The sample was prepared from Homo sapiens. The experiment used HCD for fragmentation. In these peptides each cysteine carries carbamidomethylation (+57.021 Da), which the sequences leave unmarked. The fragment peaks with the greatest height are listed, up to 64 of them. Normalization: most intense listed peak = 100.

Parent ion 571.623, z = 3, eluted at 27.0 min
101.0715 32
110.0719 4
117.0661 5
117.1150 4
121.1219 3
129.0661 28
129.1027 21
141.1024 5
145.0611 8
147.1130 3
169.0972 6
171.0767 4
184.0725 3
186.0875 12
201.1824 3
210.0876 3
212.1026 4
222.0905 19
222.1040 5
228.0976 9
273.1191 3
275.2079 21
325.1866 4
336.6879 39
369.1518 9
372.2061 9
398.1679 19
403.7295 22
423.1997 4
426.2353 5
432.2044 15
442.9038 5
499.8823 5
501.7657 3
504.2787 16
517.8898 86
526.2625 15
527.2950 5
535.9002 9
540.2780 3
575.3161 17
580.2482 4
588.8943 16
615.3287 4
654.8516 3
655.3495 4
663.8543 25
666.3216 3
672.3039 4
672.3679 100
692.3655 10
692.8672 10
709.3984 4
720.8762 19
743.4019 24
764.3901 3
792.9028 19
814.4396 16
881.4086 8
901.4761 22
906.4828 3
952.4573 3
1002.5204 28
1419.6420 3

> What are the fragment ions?
y1 at 147.1130, y2 at 275.2079, y5 at 504.2787, y6 at 575.3161, y7 at 672.3679, y7(2+) at 336.6879, y8 at 743.4019, y8(2+) at 372.2061, y9 at 814.4396, y10 at 901.4761, y11 at 1002.5204, y11(2+) at 501.7657, y14(2+) at 615.3287, y15(2+) at 663.8543, y16(2+) at 692.3655, y17(2+) at 720.8762, y18(2+) at 764.3901, y19(2+) at 792.9028, b2 at 129.0661, b3 at 186.0875, b4 at 273.1191, y1-18 at 129.1027, y15-18(2+) at 654.8516, b6-18 at 369.1518, b9-18 at 580.2482, b12-18 at 881.4086, b13-18 at 952.4573, a2 at 101.0715, internal GS-28 at 117.0661, internal AP-28 at 141.1024, internal GS at 145.0611, internal AP at 169.0972, internal GGP at 212.1026, internal PGGL at 325.1866, internal PAGGD at 398.1679, internal PGGLT at 426.2353, internal PAGGDK at 526.2625, y15-18(2+) iso1 at 655.3495, y16(2+) iso1 at 692.8672

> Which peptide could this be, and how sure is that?
GAGSGGPGGLTSAAPAGGDKK [very strong]

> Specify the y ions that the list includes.
y1, y2, y5, y6, y7, y8, y9, y10, y11, y14, y15, y16, y17, y18 and y19.

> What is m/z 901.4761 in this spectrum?
mz=901.4761; ion=y10; description=the last 10 residues (SAAPAGGDKK), charge 1+

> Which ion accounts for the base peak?
m/z 672.3679 represents y7, namely the last 7 residues (PAGGDKK), charge 1+.

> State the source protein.
Y-box-binding protein 1 (YBX1, P67809), residues 33 to 53.